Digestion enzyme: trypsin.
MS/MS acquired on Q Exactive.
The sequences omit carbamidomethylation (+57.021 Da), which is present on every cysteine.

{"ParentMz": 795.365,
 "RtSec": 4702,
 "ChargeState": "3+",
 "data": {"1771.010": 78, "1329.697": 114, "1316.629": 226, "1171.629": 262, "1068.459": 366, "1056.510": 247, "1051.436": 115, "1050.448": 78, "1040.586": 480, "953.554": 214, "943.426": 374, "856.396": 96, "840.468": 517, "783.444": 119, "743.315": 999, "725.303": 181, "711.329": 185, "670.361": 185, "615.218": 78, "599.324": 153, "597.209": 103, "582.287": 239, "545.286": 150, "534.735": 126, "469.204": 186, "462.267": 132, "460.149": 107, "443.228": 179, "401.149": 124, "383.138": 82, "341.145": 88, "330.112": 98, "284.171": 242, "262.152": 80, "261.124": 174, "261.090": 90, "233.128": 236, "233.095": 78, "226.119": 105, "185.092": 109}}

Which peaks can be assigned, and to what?
* 284.171 = y(2)
* 743.315 = y(6)
* 856.396 = y(7)
* 943.426 = y(8)
* 1056.510 = y(9)
* 1316.629 = y(11)
* 341.145 = b(3)
* 469.204 = b(4)
* 582.287 = b(5)
* 711.329 = b(6)
* 1068.459 = b(9)
* 725.303 = y(6)-H2O
* 1050.448 = b(9)-H2O
* 1051.436 = b(9)-NH3
* 185.092 = a(2)
* 226.119 = int(PQ)
* 233.128 = int(PY-CO)
* 261.124 = int(PY)
* 460.149 = int(PCSD)
* 597.209 = int(PCSDH)

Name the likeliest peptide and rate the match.
DPQQIEDNQPYLSIPCSDHK [98%]

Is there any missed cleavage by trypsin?
None were missed.

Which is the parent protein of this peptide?
Serine-threonine kinase receptor-associated protein (A0A8C4NTU9), residues 68 to 87.

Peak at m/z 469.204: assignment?
The peak at m/z 469.204 comes from b(4), that is, the first 4 residues (DPQQ), charge 1+.

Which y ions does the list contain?
y2, y6, y7, y8, y9 and y11.